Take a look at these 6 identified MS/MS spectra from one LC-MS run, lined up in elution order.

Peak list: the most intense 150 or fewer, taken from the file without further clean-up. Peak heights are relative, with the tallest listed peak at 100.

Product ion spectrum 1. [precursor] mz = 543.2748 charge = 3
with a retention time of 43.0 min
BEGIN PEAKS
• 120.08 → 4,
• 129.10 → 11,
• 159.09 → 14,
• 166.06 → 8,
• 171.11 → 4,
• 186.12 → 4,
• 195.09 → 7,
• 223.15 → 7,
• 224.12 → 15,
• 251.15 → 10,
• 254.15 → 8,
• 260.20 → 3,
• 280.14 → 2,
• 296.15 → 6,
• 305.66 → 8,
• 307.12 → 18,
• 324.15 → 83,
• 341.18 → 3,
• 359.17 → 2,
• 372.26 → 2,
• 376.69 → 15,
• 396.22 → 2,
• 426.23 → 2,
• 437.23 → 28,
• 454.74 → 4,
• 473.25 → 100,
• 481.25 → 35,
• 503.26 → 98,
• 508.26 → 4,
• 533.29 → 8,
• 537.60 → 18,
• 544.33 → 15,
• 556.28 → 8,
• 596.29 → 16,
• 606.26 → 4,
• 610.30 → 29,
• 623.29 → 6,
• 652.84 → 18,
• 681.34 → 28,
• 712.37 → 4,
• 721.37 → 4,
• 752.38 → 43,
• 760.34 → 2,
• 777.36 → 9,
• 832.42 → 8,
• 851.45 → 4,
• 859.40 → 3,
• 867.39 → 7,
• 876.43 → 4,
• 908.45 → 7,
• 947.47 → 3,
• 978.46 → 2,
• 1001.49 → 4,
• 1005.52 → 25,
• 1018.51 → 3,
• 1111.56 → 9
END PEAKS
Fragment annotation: y4 473.25; y5 +H 610.30; y5++ 305.66; y6 +A 681.34; y6++ 341.18; y7 +A 752.38; y7++ 376.69; y8 +V 851.45; y8++ 426.23; y9 +G 908.45; y9++ 454.74; y10 +P 1005.52; y10++ 503.26; y12++ +GE 596.29; y13++ +I 652.84; y14++ +H 721.37; y14+++ 481.25; b2 +WH 324.15; b3 +I 437.23; b5 +GE 623.29; b7 +PG 777.36; b8 +V 876.43; b9 +A 947.47; b10 +A 1018.51; y3-NH3 359.17; y14-H2O++ 712.37; a2 296.15; p-NH3+++ 537.60; internal IG 171.11; internal HI-CO 223.15; internal HI 251.15; internal PGV 254.15; internal AAH 280.14; internal PGVAA 396.22; imm(W) 159.09
Shortlist: {"WHIGEPGVAAHPNSR": "99%"}
PTMs: none
Share of listed intensity explained: 82%
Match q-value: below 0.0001
Species: Caenorhabditis elegans

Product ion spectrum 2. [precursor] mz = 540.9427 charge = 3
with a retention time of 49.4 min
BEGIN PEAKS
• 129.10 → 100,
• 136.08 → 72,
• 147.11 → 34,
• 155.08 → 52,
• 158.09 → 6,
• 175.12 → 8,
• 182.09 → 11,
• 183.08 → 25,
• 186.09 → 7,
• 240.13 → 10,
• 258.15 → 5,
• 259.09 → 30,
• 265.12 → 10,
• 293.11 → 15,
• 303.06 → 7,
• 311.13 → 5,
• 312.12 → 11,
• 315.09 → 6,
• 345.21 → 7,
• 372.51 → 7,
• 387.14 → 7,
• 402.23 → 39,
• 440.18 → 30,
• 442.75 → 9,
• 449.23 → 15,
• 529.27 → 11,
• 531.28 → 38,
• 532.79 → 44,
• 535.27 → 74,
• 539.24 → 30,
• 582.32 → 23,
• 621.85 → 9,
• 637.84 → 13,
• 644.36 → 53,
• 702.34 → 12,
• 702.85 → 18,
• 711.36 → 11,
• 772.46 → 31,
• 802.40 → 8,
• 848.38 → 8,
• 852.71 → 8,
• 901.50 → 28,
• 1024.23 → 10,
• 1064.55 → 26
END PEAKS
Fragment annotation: y1 +K 147.11; y3 +PT 345.21; y4 +G 402.23; y5 +E 531.28; y6 +I 644.36; y7 +K 772.46; y8 +E 901.50; y9 +Y 1064.55; y9++ 532.79; y10++ +V 582.32; y12++ +EE 711.36; y1-H2O 129.10; y11-H2O++ 637.84; y12-NH3++ 702.85; b2-H2O 182.09; b2-NH3 183.08; b3-H2O 311.13; b3-NH3 312.12; b4-H2O 440.18; b5-H2O 539.24; p-NH3+++ 535.27; internal GP 155.08; internal EK-H2O 240.13; internal EK 258.15; internal EE 259.09; internal YE-CO 265.12; internal YE 293.11; imm(Y) 136.08
Shortlist: {"QAEEVYEKIEGPTK": "99%"}
PTMs: none
Share of listed intensity explained: 86%
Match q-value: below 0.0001
Species: Caenorhabditis elegans

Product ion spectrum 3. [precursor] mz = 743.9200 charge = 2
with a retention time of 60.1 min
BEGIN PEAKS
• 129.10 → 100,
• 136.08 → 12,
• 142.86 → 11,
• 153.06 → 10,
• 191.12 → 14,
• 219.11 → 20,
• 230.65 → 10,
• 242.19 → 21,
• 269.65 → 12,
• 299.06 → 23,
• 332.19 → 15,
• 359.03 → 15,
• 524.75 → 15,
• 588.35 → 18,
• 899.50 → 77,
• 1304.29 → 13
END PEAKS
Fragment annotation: y8 899.50; b2 +AF 219.11; b3 +L 332.19; b5 +KQ 588.35; y1-H2O 129.10; a2 191.12
Shortlist: {"AFLKQPTVNLNNK": "90%"}
PTMs: none
Share of listed intensity explained: 63%
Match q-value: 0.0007
Species: Caenorhabditis elegans

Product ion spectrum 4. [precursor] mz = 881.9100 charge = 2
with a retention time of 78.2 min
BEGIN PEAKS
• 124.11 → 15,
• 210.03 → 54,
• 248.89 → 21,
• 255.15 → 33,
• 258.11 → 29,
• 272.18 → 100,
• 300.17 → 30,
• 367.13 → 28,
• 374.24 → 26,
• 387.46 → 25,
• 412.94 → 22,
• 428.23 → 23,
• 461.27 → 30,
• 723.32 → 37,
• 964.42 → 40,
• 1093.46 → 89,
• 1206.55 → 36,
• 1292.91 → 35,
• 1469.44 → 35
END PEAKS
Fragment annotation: y3 +VQK 374.24; y4 +S 461.27; y8 964.42; y9 +E 1093.46; y10 +I 1206.55; b2 +WL 300.17; b3 +Q 428.23; y12-H2O++ 723.32; a2 272.18; internal QE 258.11
Shortlist: {"WLQEIENNC[+57.0215]DSVQK": "99%"}
PTMs: carbamidomethylation on C9
Share of listed intensity explained: 62%
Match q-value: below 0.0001
Species: Caenorhabditis elegans

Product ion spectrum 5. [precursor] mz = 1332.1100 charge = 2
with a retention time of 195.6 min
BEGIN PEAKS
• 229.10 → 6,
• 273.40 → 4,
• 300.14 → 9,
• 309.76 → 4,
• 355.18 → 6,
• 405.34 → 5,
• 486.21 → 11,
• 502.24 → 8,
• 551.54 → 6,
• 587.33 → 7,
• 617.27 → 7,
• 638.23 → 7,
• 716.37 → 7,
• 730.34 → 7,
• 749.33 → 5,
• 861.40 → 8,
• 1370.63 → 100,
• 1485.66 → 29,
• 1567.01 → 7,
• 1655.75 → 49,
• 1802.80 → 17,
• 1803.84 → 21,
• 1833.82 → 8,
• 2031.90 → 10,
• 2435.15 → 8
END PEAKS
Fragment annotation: y5 587.33; y6 +E 716.37; y12 1370.63; y13 +D 1485.66; y15 +GL 1655.75; y16 +F 1802.80; y21 2435.15; b2 +MP 229.10; b3 +A 300.14; b4 +W 486.21; b7 +FDL 861.40; internal PAW 355.18; internal PAWF 502.24; internal PAWFD 617.27
Shortlist: {"MPAWFDLFGLDPNAQEDEQGINR": "90%"}
PTMs: none
Share of listed intensity explained: 76%
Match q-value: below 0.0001
Species: Caenorhabditis elegans

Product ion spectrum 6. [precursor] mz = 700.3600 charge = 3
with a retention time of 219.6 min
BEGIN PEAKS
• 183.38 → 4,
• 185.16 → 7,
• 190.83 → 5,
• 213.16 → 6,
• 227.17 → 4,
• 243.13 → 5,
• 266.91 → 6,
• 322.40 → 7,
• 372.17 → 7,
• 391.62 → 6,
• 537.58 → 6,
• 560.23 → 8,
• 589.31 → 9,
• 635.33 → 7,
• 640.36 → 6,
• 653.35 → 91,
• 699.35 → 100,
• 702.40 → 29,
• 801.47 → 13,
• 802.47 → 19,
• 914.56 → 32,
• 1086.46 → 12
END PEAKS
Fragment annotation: y5 589.31; y6 +I 702.40; y7 +V 801.47; y8 +L 914.56; b11 1086.46
Shortlist: {"YGGPGSSFFDAVLVIEELAK": "90%"}
PTMs: none
Share of listed intensity explained: 24%
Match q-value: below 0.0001
Species: Caenorhabditis elegans

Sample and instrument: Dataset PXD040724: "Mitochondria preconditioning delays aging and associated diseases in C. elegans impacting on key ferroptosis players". The material is from Caenorhabditis elegans. Experimental condition: material: whole worms; extract: tryptic digest of worm lysate. Proteins were subjected to digestion with trypsin. Instrument for these spectra: Q Exactive.